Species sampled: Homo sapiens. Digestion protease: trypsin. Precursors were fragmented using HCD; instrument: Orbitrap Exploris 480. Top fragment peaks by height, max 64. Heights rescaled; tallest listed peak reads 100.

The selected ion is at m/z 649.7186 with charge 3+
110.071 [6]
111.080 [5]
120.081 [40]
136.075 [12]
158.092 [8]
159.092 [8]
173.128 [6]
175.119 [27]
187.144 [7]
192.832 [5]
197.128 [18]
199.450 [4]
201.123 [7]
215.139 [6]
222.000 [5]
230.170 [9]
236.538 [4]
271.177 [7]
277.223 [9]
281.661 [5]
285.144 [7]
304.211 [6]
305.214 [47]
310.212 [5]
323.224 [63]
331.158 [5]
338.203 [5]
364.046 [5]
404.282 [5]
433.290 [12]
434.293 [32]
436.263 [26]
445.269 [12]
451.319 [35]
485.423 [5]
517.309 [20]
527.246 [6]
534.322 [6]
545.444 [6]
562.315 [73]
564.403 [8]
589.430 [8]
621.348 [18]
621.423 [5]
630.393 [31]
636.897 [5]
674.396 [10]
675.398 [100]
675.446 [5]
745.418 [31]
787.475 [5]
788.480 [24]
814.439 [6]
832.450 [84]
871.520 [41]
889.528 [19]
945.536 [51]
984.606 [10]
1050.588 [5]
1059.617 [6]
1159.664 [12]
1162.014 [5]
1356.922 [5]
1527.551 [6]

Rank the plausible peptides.
[TMTpro]-EGAILTLLSDIASALR
Match confidence: very high, 99%
Other contenders: none

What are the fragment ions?
175.119 y1; 517.309 y5; 630.393 y6; 745.418 y7; 832.450 y8; 945.536 y9; 1159.664 y11; 562.315 b3; 675.398 b4; 788.480 b5; 889.528 b6; 158.092 y1-NH3; 271.177 y2-NH3; 814.439 y8-H2O; 871.520 b6-H2O; 984.606 b7-H2O; 534.322 a3; 173.128 int(LS-CO); 187.144 int(LT-CO); 197.128 int(LT-H2O); 201.123 int(LS); 215.139 int(LT); 305.214 tag ion